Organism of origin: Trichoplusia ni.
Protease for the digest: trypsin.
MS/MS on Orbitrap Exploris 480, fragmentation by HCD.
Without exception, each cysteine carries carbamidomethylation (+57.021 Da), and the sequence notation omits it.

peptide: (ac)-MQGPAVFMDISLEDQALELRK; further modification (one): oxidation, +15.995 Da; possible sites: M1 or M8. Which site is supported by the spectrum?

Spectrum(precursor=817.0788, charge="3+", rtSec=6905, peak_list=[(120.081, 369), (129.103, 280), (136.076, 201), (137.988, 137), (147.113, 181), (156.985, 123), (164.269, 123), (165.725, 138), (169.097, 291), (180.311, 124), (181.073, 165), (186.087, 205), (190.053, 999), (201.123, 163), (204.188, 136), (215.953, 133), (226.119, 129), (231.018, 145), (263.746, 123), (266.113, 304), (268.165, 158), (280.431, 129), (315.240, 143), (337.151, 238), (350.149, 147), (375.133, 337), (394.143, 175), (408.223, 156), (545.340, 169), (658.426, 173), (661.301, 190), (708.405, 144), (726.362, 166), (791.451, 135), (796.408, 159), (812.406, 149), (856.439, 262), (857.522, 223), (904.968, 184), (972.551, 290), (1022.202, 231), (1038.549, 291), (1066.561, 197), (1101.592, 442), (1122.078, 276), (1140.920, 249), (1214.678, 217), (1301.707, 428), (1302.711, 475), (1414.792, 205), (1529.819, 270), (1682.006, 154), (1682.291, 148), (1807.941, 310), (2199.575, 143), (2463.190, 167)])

The fragment evidence, b1 at 190.053, b3 at 375.133 and y15 at 1807.941, agrees with M1 but not with M8. The modification sits at M1, so the peptide is (ac)-M(ox)QGPAVFMDISLEDQALELRK.

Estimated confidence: 99%
Annotation: 190.053 b1; 1302.711 y11 M+1; 1101.592 y9; 1301.707 y11; 120.081 imm. F; 375.133 b3; 1807.941 y15; 169.097 PA internal; 972.551 y8; 129.103 y1-H2O; 1122.078 y20-NH3 2+; 1529.819 y13; 857.522 y7; 1214.678 y10; 186.087 QG internal; 1414.792 y12; 1066.561 y19 2+; 661.301 PAVFMD internal; 147.113 y1; 394.143 FMD internal; 658.426 y5; 545.340 y4; 201.123 IS internal; 268.165 PAV internal; 226.119 GPA internal